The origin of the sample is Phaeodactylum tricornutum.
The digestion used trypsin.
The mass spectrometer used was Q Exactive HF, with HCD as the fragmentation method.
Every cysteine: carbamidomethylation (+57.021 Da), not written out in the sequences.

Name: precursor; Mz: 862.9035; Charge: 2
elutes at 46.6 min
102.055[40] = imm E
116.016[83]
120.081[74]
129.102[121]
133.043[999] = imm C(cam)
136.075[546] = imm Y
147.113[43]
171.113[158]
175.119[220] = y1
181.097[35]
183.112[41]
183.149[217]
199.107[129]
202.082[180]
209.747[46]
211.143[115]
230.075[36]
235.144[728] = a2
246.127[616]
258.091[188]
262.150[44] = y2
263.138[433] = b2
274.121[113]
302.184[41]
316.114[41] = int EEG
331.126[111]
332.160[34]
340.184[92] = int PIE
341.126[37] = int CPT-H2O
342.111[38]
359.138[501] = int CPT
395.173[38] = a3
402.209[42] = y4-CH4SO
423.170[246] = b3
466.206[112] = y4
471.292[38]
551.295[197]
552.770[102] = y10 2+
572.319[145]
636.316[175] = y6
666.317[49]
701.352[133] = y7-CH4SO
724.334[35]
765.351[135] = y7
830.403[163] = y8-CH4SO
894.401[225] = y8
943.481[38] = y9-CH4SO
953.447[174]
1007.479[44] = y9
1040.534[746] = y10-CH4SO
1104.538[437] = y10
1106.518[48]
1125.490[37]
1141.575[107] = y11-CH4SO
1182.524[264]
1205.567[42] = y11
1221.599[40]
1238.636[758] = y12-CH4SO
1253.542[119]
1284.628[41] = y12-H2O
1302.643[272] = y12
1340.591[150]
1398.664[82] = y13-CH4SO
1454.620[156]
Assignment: YVCPTPIEEGIGM[+15.9949]SR (confidence 99%)
Formula: C73H117N19O25S2; Error: +0.9 ppm; Intensity explained: 66%; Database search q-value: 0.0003; Protein's organism: Phaeodactylum tricornutum